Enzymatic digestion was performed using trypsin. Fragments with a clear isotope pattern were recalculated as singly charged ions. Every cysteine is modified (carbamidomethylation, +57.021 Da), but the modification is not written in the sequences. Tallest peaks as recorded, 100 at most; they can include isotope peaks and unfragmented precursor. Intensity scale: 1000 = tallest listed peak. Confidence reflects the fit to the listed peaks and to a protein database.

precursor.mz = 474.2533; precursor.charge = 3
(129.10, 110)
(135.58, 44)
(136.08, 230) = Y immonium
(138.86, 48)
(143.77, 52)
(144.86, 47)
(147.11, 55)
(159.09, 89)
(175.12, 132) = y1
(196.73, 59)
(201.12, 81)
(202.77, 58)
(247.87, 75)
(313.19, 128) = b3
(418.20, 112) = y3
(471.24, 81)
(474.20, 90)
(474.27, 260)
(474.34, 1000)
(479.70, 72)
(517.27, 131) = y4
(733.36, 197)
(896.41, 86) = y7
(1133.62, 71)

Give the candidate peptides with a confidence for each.
1) VVNLVYSEVQDR	99%

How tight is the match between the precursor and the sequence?
From the calculated m/z, 474.2525, an error of +1.6 ppm follows.

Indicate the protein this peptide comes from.
Protein yippee-like (LOC118263533, A0A2H1WWH2, Spodoptera frugiperda), residues 48 to 59 (not unique: other genes encoding it, 1).

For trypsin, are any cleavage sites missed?
None.

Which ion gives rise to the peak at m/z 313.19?
It is b3 at m/z 313.19: the first 3 residues (VVN), charge 1+.